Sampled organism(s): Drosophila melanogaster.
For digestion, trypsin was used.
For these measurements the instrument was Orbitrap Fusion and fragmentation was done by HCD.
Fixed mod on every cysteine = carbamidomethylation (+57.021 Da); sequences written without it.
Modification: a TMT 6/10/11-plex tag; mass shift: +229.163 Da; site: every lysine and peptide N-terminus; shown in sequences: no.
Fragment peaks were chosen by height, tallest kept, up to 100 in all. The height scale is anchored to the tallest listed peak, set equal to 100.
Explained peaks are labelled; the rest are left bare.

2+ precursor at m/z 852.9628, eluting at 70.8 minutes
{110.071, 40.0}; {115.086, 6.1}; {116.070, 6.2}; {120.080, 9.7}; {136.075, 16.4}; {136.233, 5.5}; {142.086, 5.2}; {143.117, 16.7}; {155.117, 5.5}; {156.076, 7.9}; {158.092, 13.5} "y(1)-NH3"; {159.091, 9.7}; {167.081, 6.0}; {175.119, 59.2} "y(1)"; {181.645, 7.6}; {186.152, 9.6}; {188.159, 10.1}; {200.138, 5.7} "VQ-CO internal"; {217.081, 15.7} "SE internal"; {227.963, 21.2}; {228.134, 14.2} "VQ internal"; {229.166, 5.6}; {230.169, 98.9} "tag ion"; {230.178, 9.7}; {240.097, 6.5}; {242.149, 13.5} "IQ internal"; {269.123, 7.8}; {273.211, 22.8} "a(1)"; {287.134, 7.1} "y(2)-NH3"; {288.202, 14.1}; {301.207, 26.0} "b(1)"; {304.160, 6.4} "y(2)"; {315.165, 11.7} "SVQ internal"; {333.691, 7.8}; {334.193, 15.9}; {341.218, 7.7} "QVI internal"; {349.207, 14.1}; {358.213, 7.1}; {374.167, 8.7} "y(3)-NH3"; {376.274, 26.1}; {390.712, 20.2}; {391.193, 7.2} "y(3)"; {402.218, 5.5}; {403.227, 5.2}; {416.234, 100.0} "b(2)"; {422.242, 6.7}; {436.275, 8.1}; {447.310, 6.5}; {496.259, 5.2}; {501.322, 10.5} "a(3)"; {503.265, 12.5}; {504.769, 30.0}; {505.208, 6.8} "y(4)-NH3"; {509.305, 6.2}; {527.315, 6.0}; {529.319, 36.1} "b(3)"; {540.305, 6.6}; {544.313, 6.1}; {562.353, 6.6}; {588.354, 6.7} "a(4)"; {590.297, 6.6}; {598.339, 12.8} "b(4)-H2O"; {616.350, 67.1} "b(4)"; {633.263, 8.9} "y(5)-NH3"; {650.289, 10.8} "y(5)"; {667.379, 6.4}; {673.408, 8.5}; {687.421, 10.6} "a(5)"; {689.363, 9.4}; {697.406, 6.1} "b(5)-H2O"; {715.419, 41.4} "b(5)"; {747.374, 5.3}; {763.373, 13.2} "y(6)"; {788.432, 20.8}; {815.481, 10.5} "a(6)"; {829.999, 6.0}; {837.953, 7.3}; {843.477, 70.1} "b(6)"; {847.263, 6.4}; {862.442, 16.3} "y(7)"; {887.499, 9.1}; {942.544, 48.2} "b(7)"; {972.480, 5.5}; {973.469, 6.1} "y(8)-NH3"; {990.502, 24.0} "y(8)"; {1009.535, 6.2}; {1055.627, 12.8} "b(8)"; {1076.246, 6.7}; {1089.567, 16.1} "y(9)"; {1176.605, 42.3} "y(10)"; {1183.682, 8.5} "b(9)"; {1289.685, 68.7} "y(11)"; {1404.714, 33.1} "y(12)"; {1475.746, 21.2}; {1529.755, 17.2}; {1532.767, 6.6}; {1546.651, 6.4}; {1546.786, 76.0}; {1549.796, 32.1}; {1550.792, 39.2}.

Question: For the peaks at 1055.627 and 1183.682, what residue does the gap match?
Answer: gap=128.055; residue=glutamine (Q); residue mass=128.059

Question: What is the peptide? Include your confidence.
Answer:
1. ADLSVQVIQMSER (prob. 0.99)

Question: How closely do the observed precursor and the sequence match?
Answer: From the calculated m/z, 852.9612, an error of +1.8 ppm follows.

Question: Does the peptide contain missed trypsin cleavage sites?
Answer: It has none.

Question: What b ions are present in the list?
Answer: b1, b2, b3, b4, b5, b6, b7, b8 and b9.